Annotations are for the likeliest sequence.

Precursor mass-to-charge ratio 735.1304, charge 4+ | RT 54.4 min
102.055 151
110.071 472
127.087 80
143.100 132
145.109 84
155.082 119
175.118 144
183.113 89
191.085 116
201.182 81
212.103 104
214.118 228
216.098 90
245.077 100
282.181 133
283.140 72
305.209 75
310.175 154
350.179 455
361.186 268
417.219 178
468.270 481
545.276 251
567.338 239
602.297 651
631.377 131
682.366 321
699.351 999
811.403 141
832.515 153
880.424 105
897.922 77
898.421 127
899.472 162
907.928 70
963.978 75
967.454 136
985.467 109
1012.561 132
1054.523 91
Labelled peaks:
m/z 175.118: y1 +R
m/z 417.219: y4 +GAN
m/z 545.276: y6 +GA
m/z 602.297: y7 +G
m/z 699.351: y8 +P
m/z 350.179: y8^2
m/z 899.472: y10 +SL
m/z 1012.561: y11 +L
m/z 468.270: b1 +[iTRAQ8plex]-Y
m/z 567.338: b2 +V
m/z 682.366: b3 +D
m/z 811.403: b4 +E
m/z 985.467: b6 +SS
m/z 880.424: b5-H2O
m/z 967.454: b6-H2O
m/z 897.922: b13-H2O^2
m/z 898.421: b13-NH3^2
m/z 1054.523: b16-H2O^2
m/z 127.087: int. PG-CO
m/z 155.082: int. PG
m/z 212.103: int. PGG
m/z 216.098: int. TN
m/z 245.077: int. DE
m/z 283.140: int. PGGA
m/z 102.055: Imm-E
m/z 110.071: Imm-H
m/z 305.209: whole tag
Top candidate: [iTRAQ8plex]-YVDESSFTNLNTHLLSLPGGAGANR - 99%
Modifications: an iTRAQ 8-plex tag on the N-terminus
Chemical formula: C121[13C]7H201N36[15N]O42
Calculated monoisotopic mass: 2936.4935 Da
Bond coverage: 12 of 24
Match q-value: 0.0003
From protein: Glucose-6-phosphate 1-dehydrogenase (G6PD, A0A140ZY63)
Taxon: Ctenopharyngodon idella
Order taken from the database: F7-L14, S16-L17, G20-A21, G22-N24

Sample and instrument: Peptides were generated by digestion with trypsin. Spectrometer: Q Exactive.